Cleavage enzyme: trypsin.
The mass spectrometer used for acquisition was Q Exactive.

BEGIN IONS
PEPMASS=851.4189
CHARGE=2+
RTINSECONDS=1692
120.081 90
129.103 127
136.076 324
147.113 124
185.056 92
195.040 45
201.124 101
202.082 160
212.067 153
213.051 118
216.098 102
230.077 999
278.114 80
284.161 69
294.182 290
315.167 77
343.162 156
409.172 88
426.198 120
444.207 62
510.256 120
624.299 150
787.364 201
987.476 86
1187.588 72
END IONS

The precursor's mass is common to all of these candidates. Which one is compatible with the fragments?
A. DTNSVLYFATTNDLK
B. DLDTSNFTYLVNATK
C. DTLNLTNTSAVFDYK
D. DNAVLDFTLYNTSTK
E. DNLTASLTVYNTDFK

(E)
b and y ions that find a matching peak: 1 for A, 1 for B, 2 for C, 2 for D and 10 for E.

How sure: secure, 99%
Ions assigned: 230.077 b2 | 136.076 immonium Y | 294.182 y2 | 787.364 y6 | 202.082 a2 | 343.162 b3 | 212.067 b2-H2O | 624.299 y5 | 129.103 y1-H2O | 147.113 y1 | 426.198 b4-H2O | 510.256 y4 | 213.051 b2-NH3 | 216.098 int NT | 201.124 int SL | 120.081 immonium F | 987.476 y8 | 278.114 int YN | 315.167 a3 | 1187.588 y10 | 444.207 b4